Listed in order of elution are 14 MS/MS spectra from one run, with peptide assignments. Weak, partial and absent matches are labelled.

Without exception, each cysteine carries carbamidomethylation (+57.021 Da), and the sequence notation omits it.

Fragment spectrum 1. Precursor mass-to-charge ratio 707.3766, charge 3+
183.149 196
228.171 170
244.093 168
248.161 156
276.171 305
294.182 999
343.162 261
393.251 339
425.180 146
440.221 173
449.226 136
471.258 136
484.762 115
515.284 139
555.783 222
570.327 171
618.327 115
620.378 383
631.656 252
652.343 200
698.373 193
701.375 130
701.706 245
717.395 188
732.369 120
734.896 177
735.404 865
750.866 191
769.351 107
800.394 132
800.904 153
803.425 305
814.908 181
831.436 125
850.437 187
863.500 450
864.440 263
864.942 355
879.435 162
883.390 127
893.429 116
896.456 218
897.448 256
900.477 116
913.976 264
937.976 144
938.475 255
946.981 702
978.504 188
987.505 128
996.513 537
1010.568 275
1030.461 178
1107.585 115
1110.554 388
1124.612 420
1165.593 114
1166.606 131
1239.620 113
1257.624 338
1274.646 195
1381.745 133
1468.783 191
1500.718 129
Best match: KVTGEHSGTVNFKDGAVVFK 0.99
Order not fixed by the main ion series: K1-V2, G4-E5, G8-T9, G15-A16
Ions assigned: 294.182 -> y2, 393.251 -> y3, 620.378 -> y6, 735.404 -> y7, 863.500 -> y8, 1010.568 -> y9, 1124.612 -> y10, 1381.745 -> y13, 1468.783 -> y14, 734.896 -> y14++, 803.425 -> y15++, 896.456 -> y17++, 946.981 -> y18++, 631.656 -> y18+++, 228.171 -> b2, 515.284 -> b5, 652.343 -> b6, 897.448 -> b9, 449.226 -> b9++, 996.513 -> b10, 1110.554 -> b11, 555.783 -> b11++, 1257.624 -> b12, 814.908 -> b16++, 864.440 -> b17++, 913.976 -> b18++, 987.505 -> b19++, 276.171 -> y2-H2O, 717.395 -> y7-H2O, 1107.585 -> y10-NH3, 937.976 -> y18-H2O++, 938.475 -> y18-NH3++, 879.435 -> b9-H2O, 440.221 -> b9-H2O++, 978.504 -> b10-H2O, 1239.620 -> b12-H2O, 701.375 -> p-H2O+++, 701.706 -> p-NH3+++, 244.093 -> DGA internal, 343.162 -> DGAV internal, 425.180 -> TGEH internal, 864.942 -> b17++ M+1

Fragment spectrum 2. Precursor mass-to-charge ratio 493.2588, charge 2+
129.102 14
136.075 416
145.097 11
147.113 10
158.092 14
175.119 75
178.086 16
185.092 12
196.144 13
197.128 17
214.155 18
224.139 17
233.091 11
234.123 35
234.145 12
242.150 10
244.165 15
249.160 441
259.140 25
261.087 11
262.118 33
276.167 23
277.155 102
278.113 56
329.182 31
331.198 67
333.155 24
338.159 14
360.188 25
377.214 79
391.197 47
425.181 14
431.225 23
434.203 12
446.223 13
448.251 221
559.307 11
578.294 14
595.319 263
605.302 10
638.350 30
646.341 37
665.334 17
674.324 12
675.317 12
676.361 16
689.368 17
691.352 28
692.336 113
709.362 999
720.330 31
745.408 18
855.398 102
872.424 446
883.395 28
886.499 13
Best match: IYNFATTR 0.99
Order not fixed by the main ion series: none
Ions assigned: 175.119 -> y1, 276.167 -> y2, 377.214 -> y3, 448.251 -> y4, 595.319 -> y5, 709.362 -> y6, 872.424 -> y7, 277.155 -> b2, 391.197 -> b3, 158.092 -> y1-NH3, 360.188 -> y3-NH3, 431.225 -> y4-NH3, 578.294 -> y5-NH3, 691.352 -> y6-H2O, 855.398 -> y7-NH3, 692.336 -> b6-H2O, 249.160 -> a2, 234.123 -> NF-CO internal, 262.118 -> NF internal, 278.113 -> YN internal, 333.155 -> NFA internal, 425.181 -> YNF internal, 434.203 -> NFAT internal, 136.075 -> Imm-Y

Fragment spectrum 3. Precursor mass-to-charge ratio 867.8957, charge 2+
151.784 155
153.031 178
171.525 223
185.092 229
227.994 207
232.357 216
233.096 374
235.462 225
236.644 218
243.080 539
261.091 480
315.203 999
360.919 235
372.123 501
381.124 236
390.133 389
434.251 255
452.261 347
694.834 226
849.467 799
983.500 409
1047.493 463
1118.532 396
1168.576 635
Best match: EMELNAGDM[Oxidation]YLHPAK 0.90
Order not fixed by the main ion series: E1-M2, L4-N5, G7-L11, P13-K15
Ions assigned: 315.203 -> y3, 452.261 -> y4, 1047.493 -> y9, 1118.532 -> y10, 261.091 -> b2, 390.133 -> b3, 434.251 -> y4-H2O, 983.500 -> y9-CH4SO, 1168.576 -> y11-CH4SO, 243.080 -> b2-H2O, 372.123 -> b3-H2O, 233.096 -> a2

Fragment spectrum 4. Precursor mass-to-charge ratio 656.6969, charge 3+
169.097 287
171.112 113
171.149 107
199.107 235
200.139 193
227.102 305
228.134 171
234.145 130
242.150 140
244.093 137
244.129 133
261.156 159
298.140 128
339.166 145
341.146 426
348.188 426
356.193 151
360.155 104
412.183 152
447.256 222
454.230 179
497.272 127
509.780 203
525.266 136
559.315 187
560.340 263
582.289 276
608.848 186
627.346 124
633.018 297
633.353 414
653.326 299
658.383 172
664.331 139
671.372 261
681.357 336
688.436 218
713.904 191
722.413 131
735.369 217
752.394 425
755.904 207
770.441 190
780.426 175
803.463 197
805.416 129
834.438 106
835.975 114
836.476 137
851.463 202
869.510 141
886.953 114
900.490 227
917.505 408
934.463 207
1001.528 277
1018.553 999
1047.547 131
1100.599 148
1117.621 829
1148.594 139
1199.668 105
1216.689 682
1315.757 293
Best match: APENLQVVVTNDKLVSNK 0.99
Order not fixed by the main ion series: N17-K18
Ions assigned: 261.156 -> y2, 348.188 -> y3, 447.256 -> y4, 560.340 -> y5, 688.436 -> y6, 803.463 -> y7, 917.505 -> y8, 1018.553 -> y9, 509.780 -> y9++, 1117.621 -> y10, 559.315 -> y10++, 1216.689 -> y11, 608.848 -> y11++, 1315.757 -> y12, 658.383 -> y12++, 722.413 -> y13++, 835.975 -> y15++, 900.490 -> y16++, 633.018 -> y17+++, 169.097 -> b2, 298.140 -> b3, 412.183 -> b4, 525.266 -> b5, 653.326 -> b6, 752.394 -> b7, 851.463 -> b8, 244.129 -> y2-NH3, 1001.528 -> y9-NH3, 1100.599 -> y10-NH3, 1199.668 -> y11-NH3, 713.904 -> y13-NH3++, 770.441 -> y14-NH3++, 735.369 -> b7-NH3, 834.438 -> b8-NH3, 1148.594 -> b11-NH3, 497.272 -> a5, 199.107 -> PE-CO internal, 200.139 -> NL-CO internal, 227.102 -> PE internal, 228.134 -> NL internal, 242.150 -> LQ internal, 244.093 -> EN internal, 341.146 -> PEN internal, 356.193 -> NLQ internal, 454.230 -> PENL internal, 582.289 -> PENLQ internal, 681.357 -> PENLQV internal, 633.353 -> y17+++ M+1, 836.476 -> y15++ M+1

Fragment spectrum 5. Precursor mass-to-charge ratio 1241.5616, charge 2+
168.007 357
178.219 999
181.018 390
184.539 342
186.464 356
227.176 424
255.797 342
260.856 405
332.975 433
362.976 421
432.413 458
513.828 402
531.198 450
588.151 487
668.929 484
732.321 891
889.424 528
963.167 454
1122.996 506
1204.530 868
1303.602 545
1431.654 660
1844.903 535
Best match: ILSEENDSYQVDEAEDGAAGLEK 0.60
Ions assigned: 889.424 -> y9, 1204.530 -> y12, 1303.602 -> y13, 1431.654 -> y14, 227.176 -> b2

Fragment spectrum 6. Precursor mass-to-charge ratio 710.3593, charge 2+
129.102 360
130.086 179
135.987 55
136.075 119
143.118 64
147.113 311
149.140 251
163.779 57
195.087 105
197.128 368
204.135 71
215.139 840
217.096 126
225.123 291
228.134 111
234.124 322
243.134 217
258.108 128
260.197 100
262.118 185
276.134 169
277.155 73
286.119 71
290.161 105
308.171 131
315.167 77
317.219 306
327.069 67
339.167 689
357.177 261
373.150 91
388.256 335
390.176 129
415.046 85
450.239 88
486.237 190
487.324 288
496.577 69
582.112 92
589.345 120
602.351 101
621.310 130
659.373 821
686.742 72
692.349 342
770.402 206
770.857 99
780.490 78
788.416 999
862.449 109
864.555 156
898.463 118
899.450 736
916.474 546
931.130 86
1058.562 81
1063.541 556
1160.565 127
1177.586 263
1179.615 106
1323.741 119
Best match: ELNFQEGDVAGIK 0.99
Order not fixed by the main ion series: E1-L2
Ions assigned: 147.113 -> y1, 260.197 -> y2, 317.219 -> y3, 388.256 -> y4, 487.324 -> y5, 602.351 -> y6, 659.373 -> y7, 788.416 -> y8, 916.474 -> y9, 1063.541 -> y10, 1177.586 -> y11, 243.134 -> b2, 357.177 -> b3, 129.102 -> y1-H2O, 130.086 -> y1-NH3, 770.402 -> y8-H2O, 898.463 -> y9-H2O, 899.450 -> y9-NH3, 1160.565 -> y11-NH3, 225.123 -> b2-H2O, 339.167 -> b3-H2O, 486.237 -> b4-H2O, 215.139 -> a2, 228.134 -> LN internal, 234.124 -> NF-CO internal, 258.108 -> QE internal, 262.118 -> NF internal, 276.134 -> FQ internal, 390.176 -> NFQ internal

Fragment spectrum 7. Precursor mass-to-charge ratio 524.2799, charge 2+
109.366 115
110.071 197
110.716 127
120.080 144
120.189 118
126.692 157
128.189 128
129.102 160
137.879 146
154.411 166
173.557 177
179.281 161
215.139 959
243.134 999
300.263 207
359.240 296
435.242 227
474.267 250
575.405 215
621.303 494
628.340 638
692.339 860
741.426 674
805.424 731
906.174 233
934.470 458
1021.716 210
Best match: LEIAM[Oxidation]DALR 0.99
Order not fixed by the main ion series: A7-R9
Ions assigned: 359.240 -> y3, 474.267 -> y4, 621.303 -> y5, 692.339 -> y6, 805.424 -> y7, 934.470 -> y8, 243.134 -> b2, 628.340 -> y6-CH4SO, 741.426 -> y7-CH4SO, 215.139 -> a2

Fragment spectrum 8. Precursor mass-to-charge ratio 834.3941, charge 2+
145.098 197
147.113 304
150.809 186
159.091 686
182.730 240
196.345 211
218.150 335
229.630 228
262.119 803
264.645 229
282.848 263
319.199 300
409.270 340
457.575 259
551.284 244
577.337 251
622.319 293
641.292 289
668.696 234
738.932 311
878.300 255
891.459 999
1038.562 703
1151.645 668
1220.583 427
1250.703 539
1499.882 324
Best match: FNWSQNPTAAADFAK 0.99
Order not fixed by the main ion series: F1-N2, S4-N6, P7-A9, A11-F13
Ions assigned: 147.113 -> y1, 218.150 -> y2, 551.284 -> y5, 622.319 -> y6, 891.459 -> y9, 1220.583 -> y12, 262.119 -> b2, 159.091 -> Imm-W

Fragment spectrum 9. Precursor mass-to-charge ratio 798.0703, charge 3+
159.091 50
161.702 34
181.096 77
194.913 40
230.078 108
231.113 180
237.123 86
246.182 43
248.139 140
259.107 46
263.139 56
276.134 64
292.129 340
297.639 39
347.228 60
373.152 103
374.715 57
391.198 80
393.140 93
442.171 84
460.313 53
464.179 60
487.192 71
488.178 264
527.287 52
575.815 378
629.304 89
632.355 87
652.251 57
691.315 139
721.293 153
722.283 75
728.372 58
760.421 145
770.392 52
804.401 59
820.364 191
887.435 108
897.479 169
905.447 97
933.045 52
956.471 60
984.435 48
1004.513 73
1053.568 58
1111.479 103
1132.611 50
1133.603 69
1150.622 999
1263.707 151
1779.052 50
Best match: QFNDYAVYQLPGVHNADITVK 0.90
Order not fixed by the main ion series: Q1-F2, N3-Q9, G12-V13, N15-D17, V20-K21
Ions assigned: 246.182 -> y2, 347.228 -> y3, 460.313 -> y4, 760.421 -> y7, 897.479 -> y8, 1053.568 -> y10, 527.287 -> y10++, 1150.622 -> y11, 575.815 -> y11++, 1263.707 -> y12, 632.355 -> y12++, 276.134 -> b2, 1132.611 -> y11-H2O, 1133.603 -> y11-NH3, 259.107 -> b2-NH3, 373.152 -> b3-NH3, 487.192 -> b4-H2O, 488.178 -> b4-NH3, 721.293 -> b6-H2O, 722.283 -> b6-NH3, 820.364 -> b7-H2O, 1111.479 -> b9-H2O, 248.139 -> a2, 230.078 -> ND internal, 263.139 -> VY internal, 292.129 -> YQ internal, 391.198 -> VYQ internal, 393.140 -> NDY internal, 464.179 -> NDYA internal

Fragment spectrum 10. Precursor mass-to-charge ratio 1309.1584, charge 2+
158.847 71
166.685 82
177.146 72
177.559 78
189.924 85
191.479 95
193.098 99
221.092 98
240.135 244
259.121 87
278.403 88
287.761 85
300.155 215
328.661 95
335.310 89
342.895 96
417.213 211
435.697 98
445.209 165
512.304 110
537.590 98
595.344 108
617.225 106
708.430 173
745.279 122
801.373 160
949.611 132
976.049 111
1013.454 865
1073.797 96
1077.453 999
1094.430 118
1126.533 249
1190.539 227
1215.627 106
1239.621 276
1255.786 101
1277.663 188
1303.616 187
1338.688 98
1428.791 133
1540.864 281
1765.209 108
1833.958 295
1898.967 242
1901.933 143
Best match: EIGYEKPVGELVLLPDM[Oxidation]EQQGEK 0.60
Ions assigned: 1077.453 -> y9, 1190.539 -> y10, 1303.616 -> y11, 300.155 -> b3, 1215.627 -> b11, 1540.864 -> b14, 801.373 -> y7-CH4SO, 1013.454 -> y9-CH4SO, 1126.533 -> y10-CH4SO, 1239.621 -> y11-CH4SO, 1338.688 -> y12-CH4SO, 1833.958 -> y17-CH4SO, 445.209 -> b4-H2O, 595.344 -> PVGELV internal, 617.225 -> PDM[Oxidation]EQ internal, 745.279 -> PDM[Oxidation]EQQ internal

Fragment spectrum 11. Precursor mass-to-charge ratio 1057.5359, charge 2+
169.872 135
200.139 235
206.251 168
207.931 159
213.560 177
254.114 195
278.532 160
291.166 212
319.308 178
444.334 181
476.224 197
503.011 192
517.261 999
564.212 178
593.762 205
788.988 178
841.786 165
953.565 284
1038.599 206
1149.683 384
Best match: NLENSDYEPVPIIIPESGK 0.60
Ions assigned: 291.166 -> y3, 517.261 -> y5, 953.565 -> y9, 1149.683 -> y11, 200.139 -> a2

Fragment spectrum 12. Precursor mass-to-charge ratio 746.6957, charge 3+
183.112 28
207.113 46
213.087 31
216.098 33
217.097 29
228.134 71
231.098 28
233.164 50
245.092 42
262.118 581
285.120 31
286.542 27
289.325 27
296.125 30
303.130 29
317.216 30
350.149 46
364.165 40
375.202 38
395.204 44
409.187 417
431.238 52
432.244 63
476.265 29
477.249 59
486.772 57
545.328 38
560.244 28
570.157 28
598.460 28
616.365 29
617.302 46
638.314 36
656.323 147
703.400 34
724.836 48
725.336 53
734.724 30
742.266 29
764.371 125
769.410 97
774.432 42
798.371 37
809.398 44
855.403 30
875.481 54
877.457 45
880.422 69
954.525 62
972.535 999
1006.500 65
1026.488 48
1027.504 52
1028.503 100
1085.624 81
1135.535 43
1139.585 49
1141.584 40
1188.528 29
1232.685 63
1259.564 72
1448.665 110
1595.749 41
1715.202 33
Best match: INTNSIFPDTEEIFADHFK 0.90
Order not fixed by the main ion series: I1-N2, T3-I6, P8-T10, A15-D16, H17-K19
Ions assigned: 431.238 -> y3, 617.302 -> y5, 764.371 -> y6, 877.457 -> y7, 1006.500 -> y8, 1135.535 -> y9, 1448.665 -> y12, 724.836 -> y12++, 1595.749 -> y13, 798.371 -> y13++, 228.134 -> b2, 725.336 -> y12++ M+1
Probable second peptide in the scan: FNFIPTASALDIGK (2+, m/z 747.40): 262.118 -> b2, 317.216 -> y3, 409.187 -> b3, 432.244 -> y4, 545.328 -> y5, 616.365 -> y6, 703.400 -> y7, 774.432 -> y8, 875.481 -> y9, 972.535 -> y10, 1085.624 -> y11, 1232.685 -> y12

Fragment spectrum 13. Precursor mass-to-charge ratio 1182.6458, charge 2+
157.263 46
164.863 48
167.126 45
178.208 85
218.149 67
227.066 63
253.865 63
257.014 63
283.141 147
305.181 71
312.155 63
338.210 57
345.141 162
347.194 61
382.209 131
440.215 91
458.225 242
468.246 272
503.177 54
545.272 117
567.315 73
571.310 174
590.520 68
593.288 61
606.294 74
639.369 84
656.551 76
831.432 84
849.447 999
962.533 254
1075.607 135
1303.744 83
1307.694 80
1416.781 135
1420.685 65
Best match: LSEQLITYNNLLLPNAVYSAK 0.99
Order not fixed by the main ion series: L1-Q4, I6-Y8, N9-L11, P14-A16, A20-K21
Ions assigned: 218.149 -> y2, 305.181 -> y3, 468.246 -> y4, 567.315 -> y5, 849.447 -> y8, 962.533 -> y9, 1075.607 -> y10, 1416.781 -> y13, 458.225 -> b4, 571.310 -> b5, 831.432 -> y8-H2O, 312.155 -> b3-H2O, 440.215 -> b4-H2O, 283.141 -> PNA internal, 345.141 -> SEQ internal, 382.209 -> PNAV internal, 545.272 -> PNAVY internal

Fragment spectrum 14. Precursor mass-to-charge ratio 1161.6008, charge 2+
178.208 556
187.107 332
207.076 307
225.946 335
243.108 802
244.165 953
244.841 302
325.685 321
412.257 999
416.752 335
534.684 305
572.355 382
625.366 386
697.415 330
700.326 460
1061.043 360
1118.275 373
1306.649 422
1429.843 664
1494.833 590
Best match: NQTENIEPLLDM[Oxidation]VIANVPAPK 0.90
Order not fixed by the main ion series: N1-Q2, T3-I6, E7-A15, N16-V17, P18-A19, P20-K21
Ions assigned: 244.165 -> y2, 412.257 -> y4, 625.366 -> y6, 243.108 -> b2, 700.326 -> b6, 1429.843 -> y14-CH4SO

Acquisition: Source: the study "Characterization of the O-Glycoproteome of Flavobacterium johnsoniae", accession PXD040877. Organism(s): Flavobacterium johnsoniae UW101. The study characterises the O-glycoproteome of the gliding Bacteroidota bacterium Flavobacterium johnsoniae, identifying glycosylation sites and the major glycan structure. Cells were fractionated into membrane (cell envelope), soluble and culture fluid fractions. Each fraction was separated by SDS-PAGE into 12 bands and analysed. Proteins were cut into peptides with trypsin. The experiment used Orbitrap Fusion Lumos as its mass spectrometer.